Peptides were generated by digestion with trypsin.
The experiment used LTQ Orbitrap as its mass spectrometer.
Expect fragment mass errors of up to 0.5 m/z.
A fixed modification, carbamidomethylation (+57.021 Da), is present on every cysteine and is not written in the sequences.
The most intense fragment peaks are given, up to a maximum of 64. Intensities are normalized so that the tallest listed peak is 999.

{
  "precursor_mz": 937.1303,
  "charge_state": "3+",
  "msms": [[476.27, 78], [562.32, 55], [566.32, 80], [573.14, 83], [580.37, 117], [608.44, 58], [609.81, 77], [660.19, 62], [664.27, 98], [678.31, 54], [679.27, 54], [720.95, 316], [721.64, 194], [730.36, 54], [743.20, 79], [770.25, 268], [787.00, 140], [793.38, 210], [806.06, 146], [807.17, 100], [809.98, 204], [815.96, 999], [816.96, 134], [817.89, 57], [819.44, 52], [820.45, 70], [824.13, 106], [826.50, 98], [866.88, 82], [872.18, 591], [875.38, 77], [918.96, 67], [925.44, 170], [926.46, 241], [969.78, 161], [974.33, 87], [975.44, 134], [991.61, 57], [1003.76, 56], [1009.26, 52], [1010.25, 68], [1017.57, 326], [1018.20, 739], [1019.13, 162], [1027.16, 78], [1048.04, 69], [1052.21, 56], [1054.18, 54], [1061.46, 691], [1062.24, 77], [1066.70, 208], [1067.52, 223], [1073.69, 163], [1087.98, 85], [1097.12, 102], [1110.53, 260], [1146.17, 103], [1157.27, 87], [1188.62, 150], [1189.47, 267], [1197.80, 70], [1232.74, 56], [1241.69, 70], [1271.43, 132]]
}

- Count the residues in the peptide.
  It contains 29 residues.

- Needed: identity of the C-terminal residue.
  R, that is, arginine.

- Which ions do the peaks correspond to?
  {"664.27": "y6", "820.45": "y7", "721.64": "y14++", "770.25": "y15++", "826.50": "y16++", "926.46": "y19++", "974.33": "y20++", "1018.20": "y21++", "1066.70": "y22++", "1110.53": "y23++", "1189.47": "y25++", "793.38": "y25+++", "678.31": "b7", "1271.43": "b14", "1073.69": "b23++", "566.32": "y6-H3PO4", "608.44": "y12-H3PO4++", "806.06": "y17-H3PO4++", "1061.46": "y23-H3PO4++", "573.14": "b6-H2O", "580.37": "b7-H3PO4", "660.19": "b7-H2O"}

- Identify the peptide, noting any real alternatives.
  APS(ph)PSASPSPAAGIPGAPLGLLRPPS(ph)AGR
Confidence in the match: good, 95%